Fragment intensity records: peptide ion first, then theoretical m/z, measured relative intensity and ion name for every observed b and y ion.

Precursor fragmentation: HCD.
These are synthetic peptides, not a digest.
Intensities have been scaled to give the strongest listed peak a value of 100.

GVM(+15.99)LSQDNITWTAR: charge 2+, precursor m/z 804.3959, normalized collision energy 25
157.097	8	b(2)
175.119	9	y(1)
246.156	15	y(2)
304.133	100	b(3)
347.204	47	y(3)
417.217	19	b(4)
504.249	22	b(5)
533.283	35	y(4)
596.291	2	y(10)^2+
632.307	5	b(6)
634.331	60	y(5)
726.351	44	y(12)^2+
747.334	5	b(7)
747.415	13	y(6)
775.885	1	y(13)^2+
861.377	3	b(8)
861.458	22	y(7)
974.461	13	b(9)
976.485	44	y(8)
1075.509	5	b(10)
1104.543	58	y(9)
1191.575	97	y(10)
1261.588	6	b(11)
1304.659	47	y(11)
1362.636	1	b(12)
1451.695	3	y(12)

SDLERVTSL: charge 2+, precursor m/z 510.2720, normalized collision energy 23
132.102	34	y(1)
203.066	44	b(2)
219.134	100	y(2)
316.150	15	b(3)
320.182	18	y(3)
350.685	2	b(6)^2+
401.209	13	b(7)^2+
409.243	36	y(7)^2+
419.250	4	y(4)
444.725	16	b(8)^2+
445.193	3	b(4)
466.756	2	y(8)^2+
575.351	26	y(5)
601.294	13	b(5)
700.362	40	b(6)
704.394	59	y(6)
801.410	96	b(7)
817.478	72	y(7)
888.442	48	b(8)
932.505	7	y(8)

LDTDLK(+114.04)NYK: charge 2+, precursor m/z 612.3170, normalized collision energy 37
147.113	35	y(1)
229.118	94	b(2)
310.176	35	y(2)
330.166	14	b(3)
390.224	4	y(5)^2+
424.219	100	y(3)
445.193	21	b(4)
447.738	1	y(6)^2+
498.261	4	y(7)^2+
558.277	2	b(5)
666.357	78	y(4)
779.441	53	y(5)
800.415	1	b(6)
894.468	38	y(6)
995.516	35	y(7)
1110.543	28	y(8)